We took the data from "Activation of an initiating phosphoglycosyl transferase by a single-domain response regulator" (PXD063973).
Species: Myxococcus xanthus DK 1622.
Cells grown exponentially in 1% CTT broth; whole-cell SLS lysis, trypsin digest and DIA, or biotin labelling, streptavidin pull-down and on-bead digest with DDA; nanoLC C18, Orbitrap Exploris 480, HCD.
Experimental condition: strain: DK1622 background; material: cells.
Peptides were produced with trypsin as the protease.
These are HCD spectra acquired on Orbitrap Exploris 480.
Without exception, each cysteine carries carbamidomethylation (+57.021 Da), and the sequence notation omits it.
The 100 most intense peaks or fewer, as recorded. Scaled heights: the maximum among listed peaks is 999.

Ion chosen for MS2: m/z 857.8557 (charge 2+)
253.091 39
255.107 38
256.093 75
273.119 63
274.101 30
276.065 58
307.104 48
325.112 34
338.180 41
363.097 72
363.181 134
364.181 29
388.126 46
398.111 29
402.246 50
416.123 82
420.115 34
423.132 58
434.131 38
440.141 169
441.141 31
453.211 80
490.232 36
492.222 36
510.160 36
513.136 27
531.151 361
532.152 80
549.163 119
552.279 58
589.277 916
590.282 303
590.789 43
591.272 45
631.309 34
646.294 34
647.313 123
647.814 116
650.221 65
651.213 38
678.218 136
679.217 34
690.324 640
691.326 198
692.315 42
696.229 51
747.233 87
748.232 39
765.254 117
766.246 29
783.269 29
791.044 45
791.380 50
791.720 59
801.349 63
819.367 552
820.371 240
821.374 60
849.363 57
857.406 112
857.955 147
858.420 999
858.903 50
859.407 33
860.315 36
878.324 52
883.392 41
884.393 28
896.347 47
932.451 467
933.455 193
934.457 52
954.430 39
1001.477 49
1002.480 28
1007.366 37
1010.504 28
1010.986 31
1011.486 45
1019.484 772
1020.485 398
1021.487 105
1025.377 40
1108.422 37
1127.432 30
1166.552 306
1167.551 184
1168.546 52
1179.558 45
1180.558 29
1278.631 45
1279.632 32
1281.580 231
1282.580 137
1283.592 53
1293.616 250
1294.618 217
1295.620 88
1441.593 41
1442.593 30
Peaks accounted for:
256.09,b3-H2O+
274.10,b3+
276.07,internal-CD
363.10,internal-SCD
363.18,y3+
364.18,y3+ isotope
416.12,b4-H2O+
423.13,internal-CDF
434.13,b4+
492.22,y4+
531.15,b5-H2O+
532.15,b5-H2O+ isotope
549.16,b5+
589.28,y5+
590.28,y5+ isotope
678.22,b6-H2O+
679.22,b6-H2O+ isotope
690.32,y6+
691.33,y6+ isotope
696.23,b6+
765.25,b7-H2O+
783.27,b7+
801.35,y7-H2O+
819.37,y7+
820.37,y7+ isotope
821.37,y7+ 2nd isotope
896.35,b8+
932.45,y8+
933.46,y8+ isotope
934.46,y8+ 2nd isotope
1001.48,y9-H2O+
1002.48,y9-H2O+ isotope
1019.48,y9+
1020.49,y9+ isotope
1021.49,y9+ 2nd isotope
1108.42,b10-H2O+
1166.55,y10+
1167.55,y10+ isotope
1168.55,y10+ 2nd isotope
1281.58,y11+
1282.58,y11+ isotope
1283.59,y11+ 2nd isotope
Potential peptides:
1. EGSCDFSLETPEMGR, 99%
Formula: C69H107N19O28S2
Precursor mass error: -0.3 ppm
Bonds covered: 10 of 14
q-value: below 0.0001
Measured neutral mass: 1713.697 Da